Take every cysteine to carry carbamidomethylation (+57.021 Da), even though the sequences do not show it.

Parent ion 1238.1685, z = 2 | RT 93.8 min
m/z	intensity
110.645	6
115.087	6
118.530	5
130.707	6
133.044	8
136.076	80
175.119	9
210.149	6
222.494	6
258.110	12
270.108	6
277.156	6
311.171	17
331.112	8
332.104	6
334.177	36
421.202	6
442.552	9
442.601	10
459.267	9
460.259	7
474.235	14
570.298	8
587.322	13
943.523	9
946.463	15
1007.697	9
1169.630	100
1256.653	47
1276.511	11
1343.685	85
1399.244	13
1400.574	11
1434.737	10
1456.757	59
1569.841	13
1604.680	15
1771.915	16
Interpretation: GLYLSAVDSLLSSPETAALQGNLR
Estimated confidence: 90%
Next best: none in contention
Mass error: +8.4 ppm
Intensity explained: 69%
Source protein: Uncharacterized protein (HMPREF9195_00382, A0AA87TFM0)
Position in protein: 148-171
Neutral mass: 2474.322 Da
Stretches of unproven order: G1-Y3, L4-V7, D8-S9, P14-E15, T16-L19, G21-L23
Peak identities:
1169.630: y11
1343.685: y13
136.076: Y immonium
1456.757: y14
1256.653: y12
334.177: b3
1771.915: y17
587.322: y5
1569.841: y15
943.523: y9
459.267: y4
175.119: y1
570.298: y5-NH3
277.156: internal LY

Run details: Sample conditions: organism: Treponema sp. T19; material: cell pellet. Proteins were subjected to digestion with trypsin. MS used: Q Exactive.